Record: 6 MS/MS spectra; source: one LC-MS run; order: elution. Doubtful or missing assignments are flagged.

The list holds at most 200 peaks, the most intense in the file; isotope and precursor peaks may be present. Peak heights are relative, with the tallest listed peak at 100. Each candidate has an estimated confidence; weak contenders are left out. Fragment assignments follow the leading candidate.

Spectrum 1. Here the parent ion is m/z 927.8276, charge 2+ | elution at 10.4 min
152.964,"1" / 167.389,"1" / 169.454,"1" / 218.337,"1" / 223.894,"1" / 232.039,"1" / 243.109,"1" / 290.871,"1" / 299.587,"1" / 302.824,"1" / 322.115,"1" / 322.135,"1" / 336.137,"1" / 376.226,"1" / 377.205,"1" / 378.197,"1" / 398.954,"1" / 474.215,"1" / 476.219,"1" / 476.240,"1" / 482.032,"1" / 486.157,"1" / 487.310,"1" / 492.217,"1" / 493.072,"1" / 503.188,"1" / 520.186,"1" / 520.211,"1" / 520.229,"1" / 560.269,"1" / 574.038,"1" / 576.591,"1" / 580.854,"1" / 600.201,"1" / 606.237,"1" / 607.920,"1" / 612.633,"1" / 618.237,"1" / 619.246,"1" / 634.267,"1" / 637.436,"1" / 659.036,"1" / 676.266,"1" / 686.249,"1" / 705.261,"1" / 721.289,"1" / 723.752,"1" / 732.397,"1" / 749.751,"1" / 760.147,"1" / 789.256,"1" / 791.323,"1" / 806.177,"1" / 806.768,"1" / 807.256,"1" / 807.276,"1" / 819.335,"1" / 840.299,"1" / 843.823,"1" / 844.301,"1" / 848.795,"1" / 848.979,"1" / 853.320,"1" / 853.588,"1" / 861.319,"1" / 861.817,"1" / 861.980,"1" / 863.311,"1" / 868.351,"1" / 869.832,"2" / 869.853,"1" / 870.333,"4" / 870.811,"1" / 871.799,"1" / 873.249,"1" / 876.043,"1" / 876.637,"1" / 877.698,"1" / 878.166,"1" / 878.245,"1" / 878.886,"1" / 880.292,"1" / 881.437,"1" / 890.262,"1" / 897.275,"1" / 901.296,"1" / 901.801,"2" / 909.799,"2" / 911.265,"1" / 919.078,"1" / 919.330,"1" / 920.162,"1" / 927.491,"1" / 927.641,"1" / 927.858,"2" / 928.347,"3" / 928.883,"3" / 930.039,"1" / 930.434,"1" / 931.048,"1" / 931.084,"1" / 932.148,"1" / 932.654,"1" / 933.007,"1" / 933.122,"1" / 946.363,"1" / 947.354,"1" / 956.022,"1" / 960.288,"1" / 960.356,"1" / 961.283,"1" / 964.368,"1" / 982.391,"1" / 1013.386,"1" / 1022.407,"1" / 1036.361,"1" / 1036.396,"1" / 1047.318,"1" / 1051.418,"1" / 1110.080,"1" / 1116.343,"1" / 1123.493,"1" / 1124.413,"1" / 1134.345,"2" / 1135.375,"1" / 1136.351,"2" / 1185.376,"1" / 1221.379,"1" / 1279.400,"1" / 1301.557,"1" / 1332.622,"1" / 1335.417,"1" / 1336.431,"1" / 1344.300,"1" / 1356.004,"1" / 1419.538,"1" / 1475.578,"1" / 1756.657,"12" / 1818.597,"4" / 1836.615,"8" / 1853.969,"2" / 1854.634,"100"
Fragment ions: {"873.249": "y7", "960.288": "y8", "1047.318": "y9", "1134.345": "y10", "1221.379": "y11", "1335.417": "y13", "749.751": "y14(2+)", "806.768": "y16(2+)", "870.811": "y17(2+)", "243.109": "b2", "520.211": "b5", "634.267": "b7", "721.289": "b8", "982.391": "b11", "1036.361": "y10-98", "1116.343": "y10-18", "503.188": "b5-17", "964.368": "b11-18", "1051.418": "b12-18", "492.217": "a5", "1854.634": "precursor", "807.276": "y16(2+)+i", "1336.431": "y13+i"}
Best match: NQGGYGGSSSSSS[Phospho]Y[Phospho]GSGR
Confidence in the match: less likely, 10%
Lower-ranked matches: NQGGYGGSSSSSSY[Phospho]GS[Phospho]GR - less likely, 10%; NQGGYGGSSSS[Phospho]SSY[Phospho]GSGR - less likely, 5%; NQGGYGGSSSSS[Phospho]SY[Phospho]GSGR - less likely, 5%; another sequence or form - more likely than not, 70%
Positional isomers that this scan does not fully resolve.

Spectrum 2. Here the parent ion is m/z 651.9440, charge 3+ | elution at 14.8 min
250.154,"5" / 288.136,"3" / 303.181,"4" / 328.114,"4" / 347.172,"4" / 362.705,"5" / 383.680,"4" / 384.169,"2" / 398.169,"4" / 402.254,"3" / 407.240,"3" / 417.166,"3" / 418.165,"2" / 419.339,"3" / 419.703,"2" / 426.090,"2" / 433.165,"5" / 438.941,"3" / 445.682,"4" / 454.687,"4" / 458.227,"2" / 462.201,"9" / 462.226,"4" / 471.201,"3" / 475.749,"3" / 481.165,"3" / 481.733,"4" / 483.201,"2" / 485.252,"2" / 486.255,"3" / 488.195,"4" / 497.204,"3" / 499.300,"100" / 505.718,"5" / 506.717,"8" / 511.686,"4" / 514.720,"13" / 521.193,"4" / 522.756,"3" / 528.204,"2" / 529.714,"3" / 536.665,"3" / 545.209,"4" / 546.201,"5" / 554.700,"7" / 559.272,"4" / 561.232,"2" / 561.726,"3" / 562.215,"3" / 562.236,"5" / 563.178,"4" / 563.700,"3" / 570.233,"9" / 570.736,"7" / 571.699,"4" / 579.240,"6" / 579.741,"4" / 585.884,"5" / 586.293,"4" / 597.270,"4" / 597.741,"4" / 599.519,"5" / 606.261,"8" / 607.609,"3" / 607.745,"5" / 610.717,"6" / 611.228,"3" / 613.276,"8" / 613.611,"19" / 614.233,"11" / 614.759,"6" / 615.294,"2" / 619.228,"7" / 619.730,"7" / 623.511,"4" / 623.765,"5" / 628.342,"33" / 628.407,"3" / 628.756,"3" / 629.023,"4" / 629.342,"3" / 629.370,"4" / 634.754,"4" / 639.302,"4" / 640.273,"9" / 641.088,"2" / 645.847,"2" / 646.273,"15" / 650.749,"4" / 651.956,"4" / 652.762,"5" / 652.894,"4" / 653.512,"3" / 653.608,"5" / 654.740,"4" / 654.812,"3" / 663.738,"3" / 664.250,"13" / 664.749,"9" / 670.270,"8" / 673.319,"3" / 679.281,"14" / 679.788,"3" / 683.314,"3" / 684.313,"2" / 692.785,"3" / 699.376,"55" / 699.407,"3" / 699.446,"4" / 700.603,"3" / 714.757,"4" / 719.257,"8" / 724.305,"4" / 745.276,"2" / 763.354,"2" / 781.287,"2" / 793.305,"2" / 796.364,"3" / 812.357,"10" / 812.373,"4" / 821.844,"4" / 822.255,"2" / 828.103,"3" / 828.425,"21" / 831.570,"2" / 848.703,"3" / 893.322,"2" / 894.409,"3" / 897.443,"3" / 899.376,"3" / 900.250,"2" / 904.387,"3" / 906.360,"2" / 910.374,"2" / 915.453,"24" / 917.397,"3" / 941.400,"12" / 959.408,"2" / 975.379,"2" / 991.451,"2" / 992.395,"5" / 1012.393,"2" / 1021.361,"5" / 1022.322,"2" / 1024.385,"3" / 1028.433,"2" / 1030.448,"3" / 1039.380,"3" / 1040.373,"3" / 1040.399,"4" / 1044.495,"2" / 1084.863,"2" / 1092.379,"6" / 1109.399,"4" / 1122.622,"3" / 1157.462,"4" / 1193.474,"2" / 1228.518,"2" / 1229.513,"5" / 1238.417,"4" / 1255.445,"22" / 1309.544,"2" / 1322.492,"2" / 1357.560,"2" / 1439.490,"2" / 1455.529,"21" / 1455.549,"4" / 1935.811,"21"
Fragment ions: {"303.181": "y2", "402.254": "y3", "499.300": "y4", "250.154": "y4(2+)", "628.342": "y5", "699.376": "y6", "828.425": "y7", "915.453": "y8", "458.227": "y8(2+)", "1044.495": "y9", "522.756": "y9(2+)", "485.252": "b4", "781.287": "b6", "1039.380": "b8", "563.700": "b9(2+)", "1255.445": "b10", "663.738": "b11(2+)", "1455.529": "b12", "897.443": "y8-18", "904.387": "y15-18(2+)", "597.270": "b5-17", "683.314": "b6-98", "812.357": "b7-98", "941.400": "b8-98", "1021.361": "b8-18", "471.201": "b8-98(2+)", "511.686": "b8-17(2+)", "1028.433": "b9-98", "1109.399": "b9-17", "514.720": "b9-98(2+)", "554.700": "b9-18(2+)", "1157.462": "b10-98", "1238.417": "b10-17", "579.240": "b10-98(2+)", "619.228": "b10-18(2+)", "1228.518": "b11-98", "614.759": "b11-98(2+)", "654.740": "b11-18(2+)", "1357.560": "b12-98", "679.281": "b12-98(2+)", "719.257": "b12-18(2+)", "646.273": "precursor-17(3+)", "426.090": "int. EES[Phospho]", "579.741": "b10-98(2+)+i", "619.730": "b10-18(2+)+i", "679.788": "b12-98(2+)+i", "684.313": "b6-98+i"}
Best match: QAREES[Phospho]EESEAEPVQR
Confidence in the match: highly likely, 90%
Monoisotopic mass: 1952.8113 Da
Intensity explained: 49%
Species: Homo sapiens

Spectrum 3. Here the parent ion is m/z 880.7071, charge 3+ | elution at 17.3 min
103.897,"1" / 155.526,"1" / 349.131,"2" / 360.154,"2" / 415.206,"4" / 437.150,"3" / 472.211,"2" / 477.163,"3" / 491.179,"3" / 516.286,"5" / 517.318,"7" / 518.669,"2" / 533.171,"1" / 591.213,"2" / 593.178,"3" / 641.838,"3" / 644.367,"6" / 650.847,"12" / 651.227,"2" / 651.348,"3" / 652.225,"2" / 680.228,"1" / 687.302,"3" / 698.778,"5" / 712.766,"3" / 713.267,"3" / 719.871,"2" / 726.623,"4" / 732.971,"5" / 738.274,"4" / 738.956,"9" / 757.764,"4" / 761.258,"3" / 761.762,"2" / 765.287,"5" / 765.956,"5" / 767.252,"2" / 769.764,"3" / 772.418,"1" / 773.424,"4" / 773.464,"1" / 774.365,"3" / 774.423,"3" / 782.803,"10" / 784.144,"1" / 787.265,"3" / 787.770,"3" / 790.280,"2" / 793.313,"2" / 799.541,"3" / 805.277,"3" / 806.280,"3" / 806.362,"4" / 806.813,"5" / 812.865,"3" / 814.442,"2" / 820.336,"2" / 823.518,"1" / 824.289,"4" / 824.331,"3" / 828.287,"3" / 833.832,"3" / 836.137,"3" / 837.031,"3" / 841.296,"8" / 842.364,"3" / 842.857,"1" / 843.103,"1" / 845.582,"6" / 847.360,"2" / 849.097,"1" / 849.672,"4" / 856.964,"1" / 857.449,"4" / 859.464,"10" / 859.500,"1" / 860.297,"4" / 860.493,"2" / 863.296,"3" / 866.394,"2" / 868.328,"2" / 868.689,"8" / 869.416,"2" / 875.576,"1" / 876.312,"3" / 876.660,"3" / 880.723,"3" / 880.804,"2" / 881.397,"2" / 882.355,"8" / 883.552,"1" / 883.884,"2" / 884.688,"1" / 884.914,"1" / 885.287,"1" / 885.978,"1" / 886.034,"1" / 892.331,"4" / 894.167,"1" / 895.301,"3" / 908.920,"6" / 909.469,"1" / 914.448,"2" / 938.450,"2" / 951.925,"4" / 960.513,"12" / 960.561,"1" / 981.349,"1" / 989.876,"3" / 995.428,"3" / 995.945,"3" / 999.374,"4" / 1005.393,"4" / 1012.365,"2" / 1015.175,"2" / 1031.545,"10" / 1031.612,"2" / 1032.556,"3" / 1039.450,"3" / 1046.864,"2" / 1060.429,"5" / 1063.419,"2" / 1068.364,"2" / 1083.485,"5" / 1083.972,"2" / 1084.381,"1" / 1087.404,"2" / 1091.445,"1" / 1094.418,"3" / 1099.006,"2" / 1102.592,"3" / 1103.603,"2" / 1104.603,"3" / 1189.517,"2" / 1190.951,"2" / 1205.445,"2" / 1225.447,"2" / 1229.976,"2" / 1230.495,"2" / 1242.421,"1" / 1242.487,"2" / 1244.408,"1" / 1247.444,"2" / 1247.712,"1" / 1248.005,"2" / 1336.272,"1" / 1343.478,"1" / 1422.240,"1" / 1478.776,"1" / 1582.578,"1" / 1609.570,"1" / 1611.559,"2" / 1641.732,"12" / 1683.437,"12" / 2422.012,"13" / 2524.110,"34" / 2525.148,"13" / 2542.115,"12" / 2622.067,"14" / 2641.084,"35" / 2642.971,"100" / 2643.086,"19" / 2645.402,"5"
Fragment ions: {"644.367": "y5", "772.418": "y6", "859.464": "y7", "960.513": "y8", "1031.545": "y9", "516.286": "y9(2+)", "1102.592": "y10", "650.847": "y12(2+)", "1641.732": "y15", "951.925": "y18(2+)", "995.428": "y19(2+)", "2422.012": "y23", "477.163": "b4", "651.227": "b6", "738.274": "b7", "999.374": "b10", "1609.570": "b16", "641.838": "y12-18(2+)", "812.865": "y15-17(2+)", "981.349": "b10-18", "1068.364": "b11-18", "1242.421": "b13-98", "651.348": "y12(2+)+i", "1032.556": "y9+i", "1103.603": "y10+i"}
Best match: M[Oxidation]AEESSSSSSSSS[Phospho]PTAATSQQQQLK
Confidence in the match: about even, 50%
Lower-ranked matches: M[Oxidation]AEESSSSSSSS[Phospho]SPTAATSQQQQLK - less likely, 15%; M[Oxidation]AEESSSSSSS[Phospho]SSPTAATSQQQQLK - less likely, 10%; M[Oxidation]AEESSSSSS[Phospho]SSSPTAATSQQQQLK - less likely, 5%; another sequence or form - less likely, 20%
Positional isomers that this scan does not fully resolve.

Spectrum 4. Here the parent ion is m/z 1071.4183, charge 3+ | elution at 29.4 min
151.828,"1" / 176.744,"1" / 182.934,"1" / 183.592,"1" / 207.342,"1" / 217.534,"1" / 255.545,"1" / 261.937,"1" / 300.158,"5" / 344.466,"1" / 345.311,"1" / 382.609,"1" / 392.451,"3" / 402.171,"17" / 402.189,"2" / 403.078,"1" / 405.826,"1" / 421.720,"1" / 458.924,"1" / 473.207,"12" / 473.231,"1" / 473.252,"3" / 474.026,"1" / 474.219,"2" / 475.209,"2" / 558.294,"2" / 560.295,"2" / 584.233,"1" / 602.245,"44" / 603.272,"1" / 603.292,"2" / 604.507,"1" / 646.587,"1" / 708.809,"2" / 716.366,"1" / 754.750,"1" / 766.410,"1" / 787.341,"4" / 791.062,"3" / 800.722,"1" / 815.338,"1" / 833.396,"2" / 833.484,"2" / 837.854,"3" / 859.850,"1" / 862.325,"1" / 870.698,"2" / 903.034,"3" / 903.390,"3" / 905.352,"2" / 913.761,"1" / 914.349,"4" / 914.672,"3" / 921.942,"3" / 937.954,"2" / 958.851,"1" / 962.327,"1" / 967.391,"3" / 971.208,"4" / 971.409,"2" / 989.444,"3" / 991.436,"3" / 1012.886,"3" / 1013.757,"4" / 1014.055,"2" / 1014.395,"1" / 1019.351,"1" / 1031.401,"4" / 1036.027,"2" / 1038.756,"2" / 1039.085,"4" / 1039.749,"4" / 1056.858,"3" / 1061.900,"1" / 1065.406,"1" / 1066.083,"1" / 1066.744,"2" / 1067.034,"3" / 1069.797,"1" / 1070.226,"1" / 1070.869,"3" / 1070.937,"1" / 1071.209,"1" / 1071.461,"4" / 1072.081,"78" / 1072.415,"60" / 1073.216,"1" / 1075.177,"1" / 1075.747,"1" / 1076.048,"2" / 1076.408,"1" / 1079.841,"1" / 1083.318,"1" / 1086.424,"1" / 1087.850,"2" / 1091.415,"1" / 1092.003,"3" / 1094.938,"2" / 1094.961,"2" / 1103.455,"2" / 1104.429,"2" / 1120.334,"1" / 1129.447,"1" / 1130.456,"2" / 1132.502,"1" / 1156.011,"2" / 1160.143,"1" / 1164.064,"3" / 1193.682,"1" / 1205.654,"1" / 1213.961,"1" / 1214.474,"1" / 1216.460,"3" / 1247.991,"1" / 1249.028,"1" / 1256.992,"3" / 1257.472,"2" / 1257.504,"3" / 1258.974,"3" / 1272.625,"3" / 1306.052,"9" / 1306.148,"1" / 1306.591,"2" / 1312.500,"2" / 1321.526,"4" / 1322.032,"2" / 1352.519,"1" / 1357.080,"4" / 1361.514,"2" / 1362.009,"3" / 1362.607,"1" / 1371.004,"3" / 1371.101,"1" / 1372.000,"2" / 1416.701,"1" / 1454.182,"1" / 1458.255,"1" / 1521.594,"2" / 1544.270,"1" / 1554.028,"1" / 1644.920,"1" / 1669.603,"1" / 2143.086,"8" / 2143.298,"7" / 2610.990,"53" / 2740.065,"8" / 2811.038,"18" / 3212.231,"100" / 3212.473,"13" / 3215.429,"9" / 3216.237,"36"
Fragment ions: {"708.809": "y11(2+)", "837.854": "y13(2+)", "1031.401": "y16(2+)", "1130.456": "y18(2+)", "1213.961": "y19(2+)", "1257.472": "y20(2+)", "2610.990": "y21", "2740.065": "y22", "2811.038": "y23", "402.171": "b3", "473.207": "b4", "602.245": "b5", "1256.992": "y21-98(2+)", "1321.526": "y22-98(2+)", "1361.514": "y22-18(2+)", "584.233": "b5-18", "1038.756": "precursor-98(3+)", "1065.406": "precursor-18(3+)", "3212.231": "precursor", "300.158": "int. EVA", "1039.085": "precursor-98(3+)+i", "1257.504": "y21-98(2+)+i", "1322.032": "y22-98(2+)+i", "1362.009": "y22-18(2+)+i"}
Best match: [Acetyl]-MEVAEPSS[Phospho]PTEEEEEEEEHS[Phospho]AEPRPR
Confidence in the match: more likely than not, 70%
Lower-ranked matches: [Acetyl]-MEVAEPS[Phospho]SPTEEEEEEEEHS[Phospho]AEPRPR - less likely, 15%; another sequence or form - less likely, 15%
Positional isomers that this scan does not fully resolve.
Species: Homo sapiens

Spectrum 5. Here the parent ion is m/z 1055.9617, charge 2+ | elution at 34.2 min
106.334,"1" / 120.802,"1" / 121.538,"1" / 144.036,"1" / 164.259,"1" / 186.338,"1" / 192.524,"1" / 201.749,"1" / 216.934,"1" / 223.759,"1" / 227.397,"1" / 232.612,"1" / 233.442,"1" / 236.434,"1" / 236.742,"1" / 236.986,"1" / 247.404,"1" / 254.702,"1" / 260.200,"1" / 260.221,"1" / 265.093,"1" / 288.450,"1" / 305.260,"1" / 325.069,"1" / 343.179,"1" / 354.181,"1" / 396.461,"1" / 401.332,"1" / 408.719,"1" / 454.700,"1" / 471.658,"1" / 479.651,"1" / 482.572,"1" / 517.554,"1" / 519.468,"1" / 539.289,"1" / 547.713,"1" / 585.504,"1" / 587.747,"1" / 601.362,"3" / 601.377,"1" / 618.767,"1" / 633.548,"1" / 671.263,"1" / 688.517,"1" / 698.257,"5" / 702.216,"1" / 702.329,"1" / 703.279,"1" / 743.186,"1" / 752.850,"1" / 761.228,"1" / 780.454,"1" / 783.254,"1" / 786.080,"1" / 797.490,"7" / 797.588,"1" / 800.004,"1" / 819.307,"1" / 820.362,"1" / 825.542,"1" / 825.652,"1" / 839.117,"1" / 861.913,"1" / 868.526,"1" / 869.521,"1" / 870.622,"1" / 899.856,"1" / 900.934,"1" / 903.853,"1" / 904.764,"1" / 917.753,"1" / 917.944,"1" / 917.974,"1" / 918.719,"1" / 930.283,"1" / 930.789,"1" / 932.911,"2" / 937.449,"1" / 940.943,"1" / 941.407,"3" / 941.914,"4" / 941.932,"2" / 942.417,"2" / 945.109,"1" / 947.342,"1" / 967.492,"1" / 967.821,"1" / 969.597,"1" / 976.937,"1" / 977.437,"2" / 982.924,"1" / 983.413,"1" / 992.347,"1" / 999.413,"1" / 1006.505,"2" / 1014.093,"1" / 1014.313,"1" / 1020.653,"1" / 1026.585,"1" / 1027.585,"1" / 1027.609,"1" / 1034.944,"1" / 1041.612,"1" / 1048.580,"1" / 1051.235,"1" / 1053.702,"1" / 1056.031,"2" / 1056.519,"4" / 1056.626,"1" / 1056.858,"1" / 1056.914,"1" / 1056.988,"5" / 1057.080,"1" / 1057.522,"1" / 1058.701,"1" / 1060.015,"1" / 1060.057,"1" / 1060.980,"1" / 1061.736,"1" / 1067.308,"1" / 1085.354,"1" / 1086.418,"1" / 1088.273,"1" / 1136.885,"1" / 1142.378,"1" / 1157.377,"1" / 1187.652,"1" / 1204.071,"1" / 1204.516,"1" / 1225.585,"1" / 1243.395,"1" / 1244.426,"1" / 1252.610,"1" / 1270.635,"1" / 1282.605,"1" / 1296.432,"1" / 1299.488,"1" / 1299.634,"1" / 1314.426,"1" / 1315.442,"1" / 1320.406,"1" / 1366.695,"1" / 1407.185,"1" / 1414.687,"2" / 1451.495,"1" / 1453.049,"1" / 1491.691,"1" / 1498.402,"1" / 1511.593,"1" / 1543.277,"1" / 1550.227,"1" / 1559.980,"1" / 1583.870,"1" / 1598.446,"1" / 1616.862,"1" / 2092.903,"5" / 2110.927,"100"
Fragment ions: {"260.200": "y2", "601.362": "y5", "797.490": "y7", "868.526": "y8", "1026.585": "y10", "941.407": "y16(2+)", "976.937": "y17(2+)", "698.257": "b6", "1085.354": "b9", "1142.378": "b10", "1243.395": "b11", "1314.426": "b12", "780.454": "y7-17", "1252.610": "y11-17", "820.362": "y14-17(2+)", "932.911": "y16-17(2+)", "1067.308": "b9-18", "1296.432": "b12-18", "2110.927": "precursor", "869.521": "y8+i", "941.914": "y16(2+)+i", "942.417": "y16(2+)+2i", "977.437": "y17(2+)+i", "1027.585": "y10+i"}
Best match: TGAPQY[Phospho]GSY[Phospho]GTAPVNLNIK
Confidence in the match: more likely than not, 70%
Lower-ranked matches: TGAPQY[Phospho]GS[Phospho]YGTAPVNLNIK - less likely, 10%; TGAPQY[Phospho]GSYGT[Phospho]APVNLNIK - less likely, 5%
Positional isomers that this scan does not fully resolve.
Species: Homo sapiens

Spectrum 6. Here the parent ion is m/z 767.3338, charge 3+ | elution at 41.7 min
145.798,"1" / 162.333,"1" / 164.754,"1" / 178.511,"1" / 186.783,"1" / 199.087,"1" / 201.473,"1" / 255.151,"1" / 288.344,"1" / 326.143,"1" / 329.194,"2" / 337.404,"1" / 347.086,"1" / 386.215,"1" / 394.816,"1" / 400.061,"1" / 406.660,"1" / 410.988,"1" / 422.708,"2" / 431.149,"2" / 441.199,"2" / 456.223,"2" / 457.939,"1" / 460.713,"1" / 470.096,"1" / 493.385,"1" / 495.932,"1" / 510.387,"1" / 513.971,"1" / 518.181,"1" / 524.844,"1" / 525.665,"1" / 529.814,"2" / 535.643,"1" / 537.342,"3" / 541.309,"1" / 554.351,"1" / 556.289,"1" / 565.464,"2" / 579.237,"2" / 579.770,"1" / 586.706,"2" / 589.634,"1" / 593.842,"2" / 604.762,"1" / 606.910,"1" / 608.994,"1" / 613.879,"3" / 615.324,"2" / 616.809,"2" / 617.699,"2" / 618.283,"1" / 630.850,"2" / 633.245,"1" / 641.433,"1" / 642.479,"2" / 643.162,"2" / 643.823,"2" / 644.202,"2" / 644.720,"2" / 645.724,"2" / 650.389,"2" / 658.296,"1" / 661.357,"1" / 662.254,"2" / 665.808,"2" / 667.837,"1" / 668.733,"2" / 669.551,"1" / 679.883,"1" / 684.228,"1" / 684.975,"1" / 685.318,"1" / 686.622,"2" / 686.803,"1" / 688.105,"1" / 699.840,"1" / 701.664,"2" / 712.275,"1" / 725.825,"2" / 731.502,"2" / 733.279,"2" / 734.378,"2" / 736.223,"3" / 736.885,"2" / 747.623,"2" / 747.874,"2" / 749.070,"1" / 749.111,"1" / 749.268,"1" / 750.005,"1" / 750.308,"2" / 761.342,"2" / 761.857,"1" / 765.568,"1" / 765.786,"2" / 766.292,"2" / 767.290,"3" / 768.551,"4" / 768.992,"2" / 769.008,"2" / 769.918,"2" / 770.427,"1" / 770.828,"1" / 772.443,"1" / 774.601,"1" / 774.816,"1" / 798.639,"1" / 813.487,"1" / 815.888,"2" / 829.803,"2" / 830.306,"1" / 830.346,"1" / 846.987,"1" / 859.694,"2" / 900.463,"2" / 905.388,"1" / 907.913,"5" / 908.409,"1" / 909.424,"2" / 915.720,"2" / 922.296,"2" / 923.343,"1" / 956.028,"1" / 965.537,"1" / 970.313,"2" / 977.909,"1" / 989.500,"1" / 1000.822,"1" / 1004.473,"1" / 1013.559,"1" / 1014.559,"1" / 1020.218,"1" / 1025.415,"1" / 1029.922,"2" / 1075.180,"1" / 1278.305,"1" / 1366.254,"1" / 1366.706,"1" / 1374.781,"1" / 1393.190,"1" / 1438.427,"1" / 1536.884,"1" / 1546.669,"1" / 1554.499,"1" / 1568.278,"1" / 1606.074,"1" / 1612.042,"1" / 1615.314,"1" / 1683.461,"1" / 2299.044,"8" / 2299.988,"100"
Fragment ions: {"329.194": "y3", "386.215": "y7(2+)", "900.463": "y8", "1013.559": "y9", "615.324": "y11(2+)", "907.913": "y15(2+)", "686.622": "y16(3+)", "586.706": "b8(2+)", "829.803": "b12(2+)", "556.289": "y10-17(2+)", "977.909": "b15-17(2+)", "761.342": "precursor-18(3+)", "2299.988": "precursor", "830.306": "b12(2+)+i", "908.409": "y15(2+)+i"}
Best match: LEY[Phospho]DAY[Phospho]RTDLEELSLGPR
Confidence in the match: highly likely, 90%
Monoisotopic mass: 2298.9811 Da
Intensity explained: 45%
Species: Homo sapiens

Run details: Sample organism: Homo sapiens. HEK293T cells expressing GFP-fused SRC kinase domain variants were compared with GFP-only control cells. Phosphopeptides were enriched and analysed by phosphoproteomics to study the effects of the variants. Sample details: strain: HEK293T; material: cell lysate; extract: TiO2 phosphopeptide enrichment. The digest was prepared with trypsin.